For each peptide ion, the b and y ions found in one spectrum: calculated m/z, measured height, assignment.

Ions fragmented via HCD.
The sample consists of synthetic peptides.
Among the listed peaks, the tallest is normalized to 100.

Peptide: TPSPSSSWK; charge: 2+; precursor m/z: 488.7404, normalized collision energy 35
```text
147.113=63% y1
199.108=63% b2
286.140=11% b3
333.192=15% y2
346.174=41% y6 2+
389.690=11% y7 2+
438.217=61% y8 2+
507.256=16% y4
594.288=25% y5
644.289=8% b7
691.341=100% y6
778.373=60% y7
875.426=10% y8
```

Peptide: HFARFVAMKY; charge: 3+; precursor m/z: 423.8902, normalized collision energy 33
```text
182.081=100% y1
256.640=14% b4 2+
285.135=40% b2
310.176=42% y2
330.174=17% b5 2+
379.708=51% b6 2+
415.227=91% b7 2+
480.747=15% b8 2+
512.273=7% b4
544.795=7% b9 2+
659.341=7% b5
758.410=19% b6
829.447=78% b7
960.487=17% b8
```

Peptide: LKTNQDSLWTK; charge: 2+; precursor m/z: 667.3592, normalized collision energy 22
```text
147.113=15% y1
242.186=77% b2
248.160=30% y2
343.234=10% b3
434.240=17% y3
457.277=3% b4
543.783=1% b9 2+
546.770=3% y9 2+
547.324=3% y4
585.336=5% b5
594.306=6% b10 2+
610.817=52% y10 2+
634.356=27% y5
700.362=21% b6
749.383=13% y6
787.394=3% b7
877.441=7% y7
900.479=9% b8
991.484=18% y8
1086.558=15% b9
1092.532=100% y9
1187.605=9% b10
```

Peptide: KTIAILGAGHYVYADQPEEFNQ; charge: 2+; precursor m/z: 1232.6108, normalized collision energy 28
```text
147.076=19% y1
261.119=4% y2
343.234=6% b3
408.188=8% y3
414.271=12% b4
527.355=33% b5
537.230=4% y4
612.859=4% b12 2+
640.439=33% b6
697.461=6% b7
763.326=100% y6
768.498=16% b8
787.422=12% b15 2+
825.519=9% b9
851.452=46% b16 2+
891.384=12% y7
899.978=7% b17 2+
962.578=22% b10
964.499=29% b18 2+
1029.021=61% b19 2+
1077.448=6% y9
1102.555=42% b20 2+
1125.641=25% b11
1159.576=32% b21 2+
1387.773=20% b13
1458.810=12% b14
1573.837=11% b15
1701.896=8% b16
```

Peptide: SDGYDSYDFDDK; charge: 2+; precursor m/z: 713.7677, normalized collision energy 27
```text
147.113=9% y1
203.066=59% b2
260.088=59% b3
262.140=24% y2
423.151=11% b4
524.235=26% y4
538.178=11% b5
584.227=3% y9 2+
612.738=2% y10 2+
625.210=3% b6
639.262=31% y5
802.325=31% y6
889.357=61% y7
903.300=2% b8
1004.384=100% y8
1167.448=13% y9
1224.469=36% y10
1339.496=1% y11
```

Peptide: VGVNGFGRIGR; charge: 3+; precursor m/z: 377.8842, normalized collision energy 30
```text
157.097=9% b2
175.119=17% y1
232.140=4% y2
345.224=3% y3
353.211=1% y6 2+
381.722=11% y7 2+
438.744=28% y8 2+
479.267=1% b10 2+
488.278=20% y9 2+
516.789=100% y10 2+
762.437=1% y7
876.480=3% y8
```

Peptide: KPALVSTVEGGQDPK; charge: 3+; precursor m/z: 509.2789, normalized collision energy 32
```text
147.113=13% y1
226.155=15% b2
244.166=100% y2
255.176=2% b5 2+
297.192=2% b3
301.151=1% y6 2+
359.193=9% y3
410.276=18% b4
463.271=2% b9 2+
487.251=3% y4
509.345=20% b5
544.273=13% y5
596.377=10% b6
601.294=80% y6
697.424=64% b7
730.337=80% y7
796.493=25% b8
829.405=7% y8
925.535=2% b9
930.453=2% y9
```

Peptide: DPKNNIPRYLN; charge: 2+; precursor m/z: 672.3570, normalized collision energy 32
```text
133.061=12% y1
213.087=8% b2
246.145=1% y2
341.182=5% b3
455.225=4% b4
549.788=2% b9 2+
565.309=3% y4
566.317=28% y9 2+
569.268=2% b5
606.330=32% b10 2+
614.844=100% y10 2+
662.362=59% y5
682.352=4% b6
775.446=11% y6
889.489=19% y7
1003.532=51% y8
1131.627=6% y9
```